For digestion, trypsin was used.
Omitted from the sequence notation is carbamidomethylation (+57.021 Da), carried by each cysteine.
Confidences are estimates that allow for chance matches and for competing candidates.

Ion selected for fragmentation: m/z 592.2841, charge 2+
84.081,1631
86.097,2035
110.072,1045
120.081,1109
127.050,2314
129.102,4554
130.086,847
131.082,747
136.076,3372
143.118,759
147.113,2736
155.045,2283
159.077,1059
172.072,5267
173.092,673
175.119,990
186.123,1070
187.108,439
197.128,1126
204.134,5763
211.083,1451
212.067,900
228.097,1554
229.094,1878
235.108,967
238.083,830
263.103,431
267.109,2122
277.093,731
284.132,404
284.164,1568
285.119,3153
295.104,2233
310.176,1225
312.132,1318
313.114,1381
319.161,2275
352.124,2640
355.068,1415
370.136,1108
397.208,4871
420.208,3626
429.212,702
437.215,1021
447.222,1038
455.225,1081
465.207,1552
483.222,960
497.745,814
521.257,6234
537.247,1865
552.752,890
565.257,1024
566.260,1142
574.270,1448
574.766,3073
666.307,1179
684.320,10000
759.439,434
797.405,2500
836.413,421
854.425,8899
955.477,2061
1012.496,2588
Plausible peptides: {"GNGTGLYTTDGK": "secure"}
PTMs: none; Chemical formula: C49H78N14O20; Bond coverage: 10 of 11; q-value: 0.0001; Order taken from the database: G1-N2
Peak identities: y1 = 147.113; y2 = 204.134; y3 = 319.161; y4 = 420.208; y5 = 521.257; y6 = 684.320; y7 = 797.405; y8 = 854.425; y9 = 955.477; y10 = 1012.496; b2 = 172.072; b3 = 229.094; y1-H2O = 129.102; y1-NH3 = 130.086; y2-H2O = 186.123; y2-NH3 = 187.108; y6-H2O = 666.307; y8-H2O = 836.413; y10-H2O++ = 497.745; b2-NH3 = 155.045; b3-H2O = 211.083; b3-NH3 = 212.067; b4-H2O = 312.132; b4-NH3 = 313.114; b5-NH3 = 370.136; b6-NH3 = 483.222; int(GT-CO) = 131.082; int(GT) = 159.077; Imm-K-NH3 = 84.081; Imm-L/I = 86.097; Imm-Y = 136.076